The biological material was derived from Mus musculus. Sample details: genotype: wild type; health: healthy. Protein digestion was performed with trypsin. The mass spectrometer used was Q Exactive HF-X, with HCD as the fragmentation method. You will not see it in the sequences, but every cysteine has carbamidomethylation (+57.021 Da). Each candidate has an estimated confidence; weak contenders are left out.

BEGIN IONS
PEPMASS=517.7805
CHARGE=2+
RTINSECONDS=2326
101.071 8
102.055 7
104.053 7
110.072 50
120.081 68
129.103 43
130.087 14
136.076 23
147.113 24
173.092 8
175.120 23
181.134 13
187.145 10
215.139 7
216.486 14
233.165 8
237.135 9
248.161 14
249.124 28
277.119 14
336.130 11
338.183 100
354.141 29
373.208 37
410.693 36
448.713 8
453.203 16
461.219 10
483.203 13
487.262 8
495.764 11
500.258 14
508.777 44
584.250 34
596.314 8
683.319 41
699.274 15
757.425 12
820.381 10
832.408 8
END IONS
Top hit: EAMKDVITK, probable, 90%
Modified residues: none; Formula: C44H79N11O15S; Monoisotopic mass: 1033.5478 Da; Precursor error: -1.3 ppm; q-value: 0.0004; Protein: Coiled-coil domain-containing protein 91 (Ccdc91, Q9D8L5); Position in protein: 313-321; Taxon: Mus musculus; Observed mass: 1033.546 Da
Explained peaks:
a1+ 102.055
imm. M 104.053
y1-H2O+ 129.103
y1-NH3+ 130.087
y1+ 147.113
a2+ 173.092
y2+ 248.161
parent-H2O++ 508.777
Probable second peptide in the scan: DTHVMDYR (2+, m/z 518.73): y1+ 175.120, y2+ 338.183, b3+ 354.141, b5+ 584.250, y5+ 683.319, b6+ 699.274, y6+ 820.381